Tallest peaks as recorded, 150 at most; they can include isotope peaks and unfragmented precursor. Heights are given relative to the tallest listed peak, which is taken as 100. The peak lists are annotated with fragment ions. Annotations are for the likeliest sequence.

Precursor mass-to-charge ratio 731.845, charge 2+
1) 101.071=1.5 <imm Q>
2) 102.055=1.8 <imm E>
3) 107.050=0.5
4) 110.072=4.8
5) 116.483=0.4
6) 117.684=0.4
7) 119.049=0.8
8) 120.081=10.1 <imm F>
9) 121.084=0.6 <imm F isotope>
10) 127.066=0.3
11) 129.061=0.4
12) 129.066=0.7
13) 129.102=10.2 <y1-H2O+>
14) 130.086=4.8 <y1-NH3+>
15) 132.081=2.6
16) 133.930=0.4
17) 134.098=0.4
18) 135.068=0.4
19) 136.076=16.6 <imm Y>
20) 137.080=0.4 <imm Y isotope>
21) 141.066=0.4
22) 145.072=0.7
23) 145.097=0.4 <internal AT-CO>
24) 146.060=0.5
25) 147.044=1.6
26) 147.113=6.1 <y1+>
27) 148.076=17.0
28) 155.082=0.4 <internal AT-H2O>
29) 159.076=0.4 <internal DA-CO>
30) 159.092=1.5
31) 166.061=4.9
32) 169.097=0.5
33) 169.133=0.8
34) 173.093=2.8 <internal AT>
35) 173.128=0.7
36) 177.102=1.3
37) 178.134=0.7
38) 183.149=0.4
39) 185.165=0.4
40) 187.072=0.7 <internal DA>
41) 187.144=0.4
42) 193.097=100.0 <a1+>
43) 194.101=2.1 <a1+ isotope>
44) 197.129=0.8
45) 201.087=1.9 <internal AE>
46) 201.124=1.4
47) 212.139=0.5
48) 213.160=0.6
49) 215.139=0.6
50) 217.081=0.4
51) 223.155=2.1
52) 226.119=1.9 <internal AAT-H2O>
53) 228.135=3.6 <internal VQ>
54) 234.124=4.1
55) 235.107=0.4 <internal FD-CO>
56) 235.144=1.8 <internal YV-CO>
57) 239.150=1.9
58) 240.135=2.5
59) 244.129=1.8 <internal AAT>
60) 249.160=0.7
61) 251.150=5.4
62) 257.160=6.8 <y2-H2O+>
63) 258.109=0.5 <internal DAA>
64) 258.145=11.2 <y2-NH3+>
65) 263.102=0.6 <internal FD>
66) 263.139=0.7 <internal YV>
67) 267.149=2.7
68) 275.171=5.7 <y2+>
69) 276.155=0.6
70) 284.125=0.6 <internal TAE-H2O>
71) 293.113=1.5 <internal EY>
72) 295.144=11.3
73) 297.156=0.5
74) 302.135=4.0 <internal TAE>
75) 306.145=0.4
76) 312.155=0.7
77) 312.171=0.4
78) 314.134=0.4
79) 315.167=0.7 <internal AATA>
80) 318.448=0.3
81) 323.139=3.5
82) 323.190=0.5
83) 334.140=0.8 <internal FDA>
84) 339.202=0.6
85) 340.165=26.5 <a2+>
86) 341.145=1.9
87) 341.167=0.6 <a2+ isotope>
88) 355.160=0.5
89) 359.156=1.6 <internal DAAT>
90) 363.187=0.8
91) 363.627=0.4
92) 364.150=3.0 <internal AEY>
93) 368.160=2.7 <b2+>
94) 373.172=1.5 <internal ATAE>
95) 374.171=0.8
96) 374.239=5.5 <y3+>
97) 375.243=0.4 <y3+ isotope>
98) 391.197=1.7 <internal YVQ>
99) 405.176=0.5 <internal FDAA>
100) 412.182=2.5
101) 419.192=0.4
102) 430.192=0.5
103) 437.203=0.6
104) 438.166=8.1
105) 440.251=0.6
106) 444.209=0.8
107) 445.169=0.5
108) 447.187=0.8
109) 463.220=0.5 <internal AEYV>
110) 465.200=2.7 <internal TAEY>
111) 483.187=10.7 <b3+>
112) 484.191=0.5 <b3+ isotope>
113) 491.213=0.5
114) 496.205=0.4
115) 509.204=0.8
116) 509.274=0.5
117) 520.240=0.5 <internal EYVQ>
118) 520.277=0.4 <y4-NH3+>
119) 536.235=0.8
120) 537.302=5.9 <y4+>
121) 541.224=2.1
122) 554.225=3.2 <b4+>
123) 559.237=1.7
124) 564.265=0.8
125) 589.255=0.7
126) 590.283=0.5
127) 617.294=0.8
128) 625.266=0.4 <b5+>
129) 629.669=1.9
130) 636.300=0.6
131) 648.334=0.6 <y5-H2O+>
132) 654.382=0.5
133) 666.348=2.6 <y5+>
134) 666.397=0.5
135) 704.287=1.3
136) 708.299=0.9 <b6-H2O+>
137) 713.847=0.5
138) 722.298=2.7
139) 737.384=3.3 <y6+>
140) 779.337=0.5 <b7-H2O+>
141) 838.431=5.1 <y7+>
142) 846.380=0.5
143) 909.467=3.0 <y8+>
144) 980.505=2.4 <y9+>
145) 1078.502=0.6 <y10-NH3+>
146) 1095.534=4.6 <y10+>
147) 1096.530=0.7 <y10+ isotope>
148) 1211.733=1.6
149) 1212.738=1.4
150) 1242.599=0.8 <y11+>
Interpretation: (cam)-YFDAATAEYVQK, probability 70% / other, probability 30%

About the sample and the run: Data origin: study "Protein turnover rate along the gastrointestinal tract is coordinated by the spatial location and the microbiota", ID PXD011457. The material is from Mus musculus. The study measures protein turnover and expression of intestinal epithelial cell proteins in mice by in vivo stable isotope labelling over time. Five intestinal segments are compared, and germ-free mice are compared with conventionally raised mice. Recorded for this sample: fraction: SAX fraction pH 3. The peptides result from digestion with trypsin. How were the ions fragmented? By HCD.